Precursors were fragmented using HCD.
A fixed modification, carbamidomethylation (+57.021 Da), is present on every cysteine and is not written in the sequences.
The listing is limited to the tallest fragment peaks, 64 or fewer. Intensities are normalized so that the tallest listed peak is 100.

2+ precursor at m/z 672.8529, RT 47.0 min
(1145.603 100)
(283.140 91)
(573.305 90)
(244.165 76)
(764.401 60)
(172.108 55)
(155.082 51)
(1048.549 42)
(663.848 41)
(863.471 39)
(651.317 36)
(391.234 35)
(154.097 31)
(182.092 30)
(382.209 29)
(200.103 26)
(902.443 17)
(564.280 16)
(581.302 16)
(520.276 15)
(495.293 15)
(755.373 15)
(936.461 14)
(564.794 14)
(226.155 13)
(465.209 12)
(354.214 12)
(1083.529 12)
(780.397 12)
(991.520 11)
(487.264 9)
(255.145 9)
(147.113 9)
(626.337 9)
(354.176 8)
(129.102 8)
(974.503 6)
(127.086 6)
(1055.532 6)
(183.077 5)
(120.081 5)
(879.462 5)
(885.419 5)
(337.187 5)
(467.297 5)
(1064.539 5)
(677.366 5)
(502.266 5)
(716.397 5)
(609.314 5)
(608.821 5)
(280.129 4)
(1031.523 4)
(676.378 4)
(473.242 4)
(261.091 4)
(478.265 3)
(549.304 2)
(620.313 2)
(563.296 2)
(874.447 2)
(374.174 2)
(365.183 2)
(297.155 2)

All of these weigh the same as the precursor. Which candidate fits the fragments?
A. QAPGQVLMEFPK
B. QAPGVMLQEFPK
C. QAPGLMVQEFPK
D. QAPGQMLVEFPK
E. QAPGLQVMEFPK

Candidate A. Matched b and y ions stand at 16 for A, 12 for B, 12 for C, 13 for D and 13 for E.

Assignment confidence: 99%
Annotated peaks:
* 147.113 = y1
* 244.165 = y2
* 391.234 = y3
* 520.276 = y4
* 651.317 = y5
* 764.401 = y6
* 863.471 = y7
* 991.520 = y8
* 1048.549 = y9
* 1145.603 = y10
* 573.305 = y10++
* 608.821 = y11++
* 200.103 = b2
* 297.155 = b3
* 354.176 = b4
* 581.302 = b6
* 129.102 = y1-H2O
* 226.155 = y2-H2O
* 502.266 = y4-H2O
* 974.503 = y8-NH3
* 487.264 = y8-H2O++
* 1031.523 = y9-NH3
* 564.794 = y10-NH3++
* 182.092 = b2-H2O
* 183.077 = b2-NH3
* 280.129 = b3-NH3
* 465.209 = b5-NH3
* 563.296 = b6-H2O
* 564.280 = b6-NH3
* 676.378 = b7-H2O
* 677.366 = b7-NH3
* 936.461 = b9-H2O
* 1083.529 = b10-H2O
* 172.108 = a2
* 663.848 = p-H2O++
* 127.086 = internal PG-CO
* 155.082 = internal PG
* 261.091 = internal ME
* 283.140 = internal PGQ
* 374.174 = internal LME
* 382.209 = internal PGQV
* 473.242 = internal VLME
* 495.293 = internal PGQVL
* 626.337 = internal PGQVLM
* 120.081 = imm(F)